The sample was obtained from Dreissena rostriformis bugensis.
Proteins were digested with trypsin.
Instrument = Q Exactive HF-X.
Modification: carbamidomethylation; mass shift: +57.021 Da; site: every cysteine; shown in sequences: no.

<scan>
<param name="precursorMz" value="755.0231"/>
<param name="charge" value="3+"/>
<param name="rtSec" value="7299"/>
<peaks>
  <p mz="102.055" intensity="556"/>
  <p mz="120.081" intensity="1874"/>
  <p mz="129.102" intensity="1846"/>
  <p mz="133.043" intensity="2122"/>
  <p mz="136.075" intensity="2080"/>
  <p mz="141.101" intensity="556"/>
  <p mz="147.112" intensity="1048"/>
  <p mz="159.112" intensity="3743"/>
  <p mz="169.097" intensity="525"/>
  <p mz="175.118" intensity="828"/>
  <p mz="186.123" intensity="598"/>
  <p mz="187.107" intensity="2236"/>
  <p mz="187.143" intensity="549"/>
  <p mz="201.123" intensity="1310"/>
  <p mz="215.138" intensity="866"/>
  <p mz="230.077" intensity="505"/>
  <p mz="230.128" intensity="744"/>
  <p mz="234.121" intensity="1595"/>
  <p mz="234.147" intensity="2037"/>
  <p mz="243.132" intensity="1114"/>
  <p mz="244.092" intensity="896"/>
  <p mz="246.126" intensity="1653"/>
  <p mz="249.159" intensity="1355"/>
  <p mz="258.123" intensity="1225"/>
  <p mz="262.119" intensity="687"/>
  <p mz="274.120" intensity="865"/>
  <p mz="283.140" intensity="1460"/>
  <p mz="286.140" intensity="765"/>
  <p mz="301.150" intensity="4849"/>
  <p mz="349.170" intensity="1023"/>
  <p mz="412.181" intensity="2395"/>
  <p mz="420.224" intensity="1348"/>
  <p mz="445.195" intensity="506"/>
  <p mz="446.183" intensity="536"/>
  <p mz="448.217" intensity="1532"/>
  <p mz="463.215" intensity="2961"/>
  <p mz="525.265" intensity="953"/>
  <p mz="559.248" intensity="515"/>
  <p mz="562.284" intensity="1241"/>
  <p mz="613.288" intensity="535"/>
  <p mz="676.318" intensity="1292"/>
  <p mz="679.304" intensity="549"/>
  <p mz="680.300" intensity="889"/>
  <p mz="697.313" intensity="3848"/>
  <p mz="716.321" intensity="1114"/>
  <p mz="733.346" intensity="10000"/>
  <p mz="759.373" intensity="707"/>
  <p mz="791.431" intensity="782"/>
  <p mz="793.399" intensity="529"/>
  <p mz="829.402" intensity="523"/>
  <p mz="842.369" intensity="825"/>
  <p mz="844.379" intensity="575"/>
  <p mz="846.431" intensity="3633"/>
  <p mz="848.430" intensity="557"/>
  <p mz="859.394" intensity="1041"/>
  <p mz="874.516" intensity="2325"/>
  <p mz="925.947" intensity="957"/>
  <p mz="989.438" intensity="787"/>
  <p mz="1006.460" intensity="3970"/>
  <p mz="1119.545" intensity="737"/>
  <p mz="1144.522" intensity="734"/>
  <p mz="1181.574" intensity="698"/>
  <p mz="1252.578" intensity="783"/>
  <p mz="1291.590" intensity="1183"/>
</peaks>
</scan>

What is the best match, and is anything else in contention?
SVNFPANELGDICIGNVNDSK
Probability: 99%

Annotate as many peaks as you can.
147.112 (y1); 234.147 (y2); 349.170 (y3); 463.215 (y4); 562.284 (y5); 676.318 (y6); 733.346 (y7); 846.431 (y8); 1006.460 (y9); 1119.545 (y10); 1291.590 (y12); 187.107 (b2); 301.150 (b3); 448.217 (b4); 859.394 (b8); 1144.522 (b11); 129.102 (y1-H2O); 446.183 (y4-NH3); 716.321 (y7-NH3); 829.402 (y8-NH3); 989.438 (y9-NH3); 169.097 (b2-H2O); 283.140 (b3-H2O); 842.369 (b8-NH3); 159.112 (a2); 420.224 (a4); 215.138 (internal EL-CO); 230.077 (internal ND); 234.121 (internal NF-CO); 243.132 (internal EL); 244.092 (internal NE); 246.126 (internal IC-CO); 262.119 (internal NF); 274.120 (internal IC); 286.140 (internal LGD); 412.181 (internal PANE); 525.265 (internal PANEL); 102.055 (immonium E); 120.081 (immonium F); 133.043 (immonium C(cam))